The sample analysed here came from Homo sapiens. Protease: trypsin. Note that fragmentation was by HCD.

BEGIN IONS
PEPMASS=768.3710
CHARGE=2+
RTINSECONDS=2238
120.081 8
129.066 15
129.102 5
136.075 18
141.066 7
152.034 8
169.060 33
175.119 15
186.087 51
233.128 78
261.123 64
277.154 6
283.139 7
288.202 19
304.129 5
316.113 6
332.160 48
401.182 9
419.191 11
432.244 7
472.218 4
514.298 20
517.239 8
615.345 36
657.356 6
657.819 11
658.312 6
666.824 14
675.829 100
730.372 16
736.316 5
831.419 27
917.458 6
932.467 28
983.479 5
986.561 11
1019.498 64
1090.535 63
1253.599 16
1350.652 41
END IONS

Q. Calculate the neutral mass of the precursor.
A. 1534.727 Da, which is the difference m/z − 1.00728 multiplied by 2.

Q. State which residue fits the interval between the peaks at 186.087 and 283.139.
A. Measured gap 97.052 versus residue mass 97.053: a match to proline (P).

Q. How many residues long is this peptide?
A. It has 14 residues.

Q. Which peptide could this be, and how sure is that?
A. GQPYASTTDTPELR (99%)

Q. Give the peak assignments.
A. y_1 at 175.119, y_2 at 288.202, y_4 at 514.298, y_5 at 615.345, y_6 at 730.372, y_7 at 831.419, y_8 at 932.467, y_9 at 1019.498, y_10 at 1090.535, y_11 at 1253.599, y_12 at 1350.652, y_12²⁺ at 675.829, b_2 at 186.087, b_3 at 283.139, b_5 at 517.239, y_12-H2O²⁺ at 666.824, b_2-NH3 at 169.060, internal PY-CO at 233.128, internal PY at 261.123, internal PYA at 332.160, internal PYAS at 419.191, immonium Y at 136.075

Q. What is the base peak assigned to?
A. mz=675.829; ion=y_12²⁺; description=the last 12 residues (PYASTTDTPELR), charge 2+

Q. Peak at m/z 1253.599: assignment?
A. At m/z 1253.599 the ion is y_11, which denotes the last 11 residues (YASTTDTPELR), charge 1+.